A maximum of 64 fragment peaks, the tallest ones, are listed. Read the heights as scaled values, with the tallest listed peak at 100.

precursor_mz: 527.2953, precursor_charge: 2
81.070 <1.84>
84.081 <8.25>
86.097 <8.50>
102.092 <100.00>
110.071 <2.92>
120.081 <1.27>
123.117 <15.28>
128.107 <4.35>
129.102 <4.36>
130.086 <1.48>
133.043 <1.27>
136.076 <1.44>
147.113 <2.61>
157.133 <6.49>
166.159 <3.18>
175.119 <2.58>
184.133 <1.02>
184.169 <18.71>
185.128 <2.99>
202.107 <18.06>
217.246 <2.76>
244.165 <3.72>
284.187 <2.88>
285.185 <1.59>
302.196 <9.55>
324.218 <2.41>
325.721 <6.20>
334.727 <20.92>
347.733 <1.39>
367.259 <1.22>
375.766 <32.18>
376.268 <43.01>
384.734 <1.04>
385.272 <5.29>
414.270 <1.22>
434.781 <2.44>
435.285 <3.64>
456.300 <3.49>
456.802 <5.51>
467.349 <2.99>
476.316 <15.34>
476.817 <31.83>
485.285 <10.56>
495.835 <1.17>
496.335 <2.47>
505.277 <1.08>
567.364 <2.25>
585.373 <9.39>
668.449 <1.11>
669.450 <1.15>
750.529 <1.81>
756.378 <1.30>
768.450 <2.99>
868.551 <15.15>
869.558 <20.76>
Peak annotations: 147.11 is y(1)+, 244.17 is y(2)+, 505.28 is y(4)+, 756.38 is y(6)+, 185.13 is b(2)+, 129.10 is y(1)-H2O+, 130.09 is y(1)-NH3+, 157.13 is a(2)+, 84.08 is Imm-K-NH3, 86.10 is Imm-L/I, 110.07 is Imm-H, 120.08 is Imm-F
Putative peptide: AIINHFNPK (fairly confident)
Modifications: none | Formula: C49H76N14O12 | Calculated mass: 1052.5767 Da | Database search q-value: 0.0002 | Source protein: Armadillo-like helical domain-containing protein 3 (Armh3, Q6PD19) | Species: Mus musculus | Residues the ladder does not order: A1-I2, N4-H5, F6-N7

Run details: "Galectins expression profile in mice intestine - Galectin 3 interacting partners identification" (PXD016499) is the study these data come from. Source organism: Mus musculus. Proteins were proteolysed with trypsin. Which fragmentation method? HCD.